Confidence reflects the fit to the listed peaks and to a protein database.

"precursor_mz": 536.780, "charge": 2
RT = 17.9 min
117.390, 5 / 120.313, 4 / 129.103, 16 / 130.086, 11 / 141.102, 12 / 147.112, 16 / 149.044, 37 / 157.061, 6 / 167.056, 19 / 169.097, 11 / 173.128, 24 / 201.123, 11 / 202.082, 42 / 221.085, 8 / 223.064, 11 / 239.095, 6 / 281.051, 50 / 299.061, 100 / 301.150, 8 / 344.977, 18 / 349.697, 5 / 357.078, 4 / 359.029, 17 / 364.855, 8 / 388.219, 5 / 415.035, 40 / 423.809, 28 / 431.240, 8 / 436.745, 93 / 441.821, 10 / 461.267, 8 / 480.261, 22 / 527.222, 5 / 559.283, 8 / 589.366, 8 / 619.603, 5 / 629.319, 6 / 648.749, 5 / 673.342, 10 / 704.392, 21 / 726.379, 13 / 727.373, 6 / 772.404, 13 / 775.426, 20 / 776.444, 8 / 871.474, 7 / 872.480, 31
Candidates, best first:
1. SNVVNQHFK (85%)
Modifications: none
Elemental formula: C47H73N15O14
Share of listed intensity explained: 16%
Cleavages seen: 5 of 8
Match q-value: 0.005
Specificity: one end was not made by the enzyme
Peak identities:
| m/z | ion |
|---|---|
| 147.112 | y1 |
| 431.240 | y3 |
| 673.342 | y5 |
| 772.404 | y6 |
| 871.474 | y7 |
| 202.082 | b2 |
| 301.150 | b3 |
| 129.103 | y1-H2O |
| 130.086 | y1-NH3 |

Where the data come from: Recorded for this sample: organism: Plasmodium falciparum. Protein cleavage by trypsin. The data were collected using HCD fragmentation.